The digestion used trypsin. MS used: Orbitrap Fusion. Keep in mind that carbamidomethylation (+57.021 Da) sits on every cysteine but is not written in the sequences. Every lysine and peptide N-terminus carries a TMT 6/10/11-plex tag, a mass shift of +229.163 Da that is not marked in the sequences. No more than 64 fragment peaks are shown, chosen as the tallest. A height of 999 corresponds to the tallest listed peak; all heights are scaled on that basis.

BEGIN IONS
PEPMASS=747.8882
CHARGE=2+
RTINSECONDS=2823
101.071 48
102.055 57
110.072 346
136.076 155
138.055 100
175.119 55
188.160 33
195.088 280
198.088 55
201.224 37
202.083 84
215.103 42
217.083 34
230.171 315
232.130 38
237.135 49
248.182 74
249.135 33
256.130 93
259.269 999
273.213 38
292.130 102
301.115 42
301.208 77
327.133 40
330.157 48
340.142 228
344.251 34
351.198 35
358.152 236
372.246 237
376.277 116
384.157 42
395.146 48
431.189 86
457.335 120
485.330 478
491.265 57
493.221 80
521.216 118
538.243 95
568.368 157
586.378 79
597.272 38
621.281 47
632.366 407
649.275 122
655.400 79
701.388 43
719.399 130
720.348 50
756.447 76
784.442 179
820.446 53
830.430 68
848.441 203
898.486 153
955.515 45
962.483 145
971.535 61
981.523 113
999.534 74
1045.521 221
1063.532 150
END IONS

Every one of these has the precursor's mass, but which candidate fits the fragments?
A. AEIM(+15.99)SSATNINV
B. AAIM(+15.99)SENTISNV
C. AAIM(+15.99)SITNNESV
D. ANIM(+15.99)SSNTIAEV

Option B, AAIM(+15.99)SENTISNV. Match counts for b and y ions: 2 for A, 9 for B, 5 for C and 1 for D.

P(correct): 99%
Interpreted peaks: 232.130 = y2, 301.208 = b1, 372.246 = b2, 485.330 = b3, 632.366 = b4, 719.399 = b5, 848.441 = b6, 962.483 = b7, 1063.532 = b8, 215.103 = y2-NH3, 568.368 = b4-CH4SO, 655.400 = b5-CH4SO, 701.388 = b5-H2O, 784.442 = b6-CH4SO, 830.430 = b6-H2O, 898.486 = b7-CH4SO, 999.534 = b8-CH4SO, 1045.521 = b8-H2O, 273.213 = a1, 344.251 = a2, 457.335 = a3, 820.446 = a6, 102.055 = E immonium, 230.171 = whole tag